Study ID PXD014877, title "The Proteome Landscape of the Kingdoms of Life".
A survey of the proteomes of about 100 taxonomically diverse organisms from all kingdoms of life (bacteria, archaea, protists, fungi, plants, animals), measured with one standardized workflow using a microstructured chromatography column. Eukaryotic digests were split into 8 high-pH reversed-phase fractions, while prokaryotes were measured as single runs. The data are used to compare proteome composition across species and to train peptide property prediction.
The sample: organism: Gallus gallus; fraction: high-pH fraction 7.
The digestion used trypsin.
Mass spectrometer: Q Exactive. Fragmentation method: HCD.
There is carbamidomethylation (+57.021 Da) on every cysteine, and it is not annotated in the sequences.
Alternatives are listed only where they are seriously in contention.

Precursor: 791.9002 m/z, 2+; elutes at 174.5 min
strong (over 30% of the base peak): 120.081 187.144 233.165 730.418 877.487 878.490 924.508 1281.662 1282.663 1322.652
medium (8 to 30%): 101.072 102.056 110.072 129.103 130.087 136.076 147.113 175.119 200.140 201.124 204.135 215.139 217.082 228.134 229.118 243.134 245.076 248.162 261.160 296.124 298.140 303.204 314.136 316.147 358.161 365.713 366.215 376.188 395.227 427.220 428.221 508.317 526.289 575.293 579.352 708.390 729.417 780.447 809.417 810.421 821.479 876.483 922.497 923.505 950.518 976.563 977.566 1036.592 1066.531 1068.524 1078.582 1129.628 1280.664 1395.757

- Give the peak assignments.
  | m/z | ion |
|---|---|
| 147.113 | y1 |
| 248.162 | y2 |
| 395.227 | y3 |
| 508.317 | y4 |
| 579.352 | y5 |
| 708.390 | y6 |
| 821.479 | y7 |
| 950.518 | y8 |
| 1078.582 | y9 |
| 1322.652 | y11 |
| 261.160 | b2 |
| 376.188 | b3 |
| 129.103 | y1-H2O |
| 130.087 | y1-NH3 |
| 233.165 | a2 |
| 358.161 | internal-LDE |
| 101.072 | imm(Q) |
| 102.056 | imm(E) |
| 120.081 | imm(F) |

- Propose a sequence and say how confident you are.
  FLDEQELEALFTK, firm

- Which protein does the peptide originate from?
  Nucleobindin-2 (NUCB2, P80303, Homo sapiens), residues 260 to 272; the same sequence is also encoded elsewhere (other genes: 13).

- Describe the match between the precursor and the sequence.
  The error is -4.3 ppm relative to the theoretical m/z of 791.9036.